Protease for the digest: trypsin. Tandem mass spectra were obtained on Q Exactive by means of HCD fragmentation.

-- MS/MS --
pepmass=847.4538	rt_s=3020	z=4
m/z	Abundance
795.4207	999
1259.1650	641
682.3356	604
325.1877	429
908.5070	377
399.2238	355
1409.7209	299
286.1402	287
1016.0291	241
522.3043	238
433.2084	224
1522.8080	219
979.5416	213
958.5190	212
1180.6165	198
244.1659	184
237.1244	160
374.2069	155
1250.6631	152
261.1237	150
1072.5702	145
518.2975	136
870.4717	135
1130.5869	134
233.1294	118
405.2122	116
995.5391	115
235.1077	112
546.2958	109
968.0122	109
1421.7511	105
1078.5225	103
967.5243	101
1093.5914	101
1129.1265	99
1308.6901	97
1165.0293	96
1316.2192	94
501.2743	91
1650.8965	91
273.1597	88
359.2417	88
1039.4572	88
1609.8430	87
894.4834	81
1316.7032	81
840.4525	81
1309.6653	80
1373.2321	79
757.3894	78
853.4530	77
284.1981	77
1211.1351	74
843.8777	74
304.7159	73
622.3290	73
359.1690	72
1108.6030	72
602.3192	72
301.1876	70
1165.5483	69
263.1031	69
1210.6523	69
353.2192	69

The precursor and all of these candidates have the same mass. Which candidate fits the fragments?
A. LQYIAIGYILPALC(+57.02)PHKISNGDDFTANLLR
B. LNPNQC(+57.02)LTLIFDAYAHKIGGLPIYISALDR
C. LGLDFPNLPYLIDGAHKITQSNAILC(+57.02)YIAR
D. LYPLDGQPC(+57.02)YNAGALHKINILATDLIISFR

Answer: C
b and y ion matches: 2 for A, 3 for B, 27 for C and 5 for D.

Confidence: secure
Annotated peaks: 233.1294 int(PY-CO) | 235.1077 int(DF-CO) | 261.1237 int(PY) | 263.1031 int(DF) | 284.1981 b3 | 286.1402 int(GLD) | 325.1877 int(PNL) | 359.2417 y3 | 374.2069 int(LPY) | 399.2238 b4 | 433.2084 int(GLDF) | 518.2975 a5 | 522.3043 y4 | 546.2958 b5 | 602.3192 int(PYLID) | 622.3290 b17+++ | 682.3356 y5 | 757.3894 b7 | 795.4207 y6 | 853.4530 b8-NH3 | 870.4717 b8 | 894.4834 y15++ | 908.5070 y7 | 958.5190 y17++ | 967.5243 b9 | 979.5416 y8 | 1016.0291 y18++ | 1072.5702 y19++ | 1093.5914 y9 | 1129.1265 y20++ | 1130.5869 b10 | 1180.6165 y10 | 1210.6523 y21++ | 1250.6631 y22-NH3++ | 1259.1650 y22++ | 1308.6901 y11 | 1409.7209 y12 | 1522.8080 y13 | 1650.8965 y14